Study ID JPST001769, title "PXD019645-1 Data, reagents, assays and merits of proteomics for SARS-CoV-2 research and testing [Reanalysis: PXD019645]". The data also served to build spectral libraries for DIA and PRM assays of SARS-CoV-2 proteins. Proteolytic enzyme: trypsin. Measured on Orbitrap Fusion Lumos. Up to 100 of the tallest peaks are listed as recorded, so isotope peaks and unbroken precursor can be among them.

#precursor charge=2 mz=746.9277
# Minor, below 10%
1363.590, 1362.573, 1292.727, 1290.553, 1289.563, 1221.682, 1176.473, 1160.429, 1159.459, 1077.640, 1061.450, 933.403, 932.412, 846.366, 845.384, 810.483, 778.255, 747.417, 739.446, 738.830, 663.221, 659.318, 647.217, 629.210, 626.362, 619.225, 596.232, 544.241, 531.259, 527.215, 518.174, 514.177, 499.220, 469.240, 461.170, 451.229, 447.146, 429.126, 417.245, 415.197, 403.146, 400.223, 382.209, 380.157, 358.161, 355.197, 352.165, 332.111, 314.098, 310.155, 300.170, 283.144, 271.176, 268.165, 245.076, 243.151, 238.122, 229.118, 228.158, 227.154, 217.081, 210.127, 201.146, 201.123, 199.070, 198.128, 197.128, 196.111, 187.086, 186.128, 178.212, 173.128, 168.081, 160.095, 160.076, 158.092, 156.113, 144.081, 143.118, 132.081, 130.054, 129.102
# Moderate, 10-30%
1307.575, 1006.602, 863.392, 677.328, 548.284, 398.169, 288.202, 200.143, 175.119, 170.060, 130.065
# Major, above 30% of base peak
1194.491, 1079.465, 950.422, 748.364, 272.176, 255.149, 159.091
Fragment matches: 175.119 is y1 | 626.362 is y6 | 739.446 is y7 | 810.483 is y8 | 1006.602 is y10 | 1077.640 is y11 | 1292.727 is y14 | 201.123 is b2 | 1221.682 is b14 | 158.092 is y1-NH3 | 255.149 is y2-NH3 | 469.240 is b6-H2O | 173.128 is a2 | 268.165 is internal APV | 355.197 is internal SAPV
Sequences that fit:
- SLAGSAPVAIPGSLPR	0.99
Elemental formula: C66H113N19O20
Precursor neutral mass: 1491.841 Da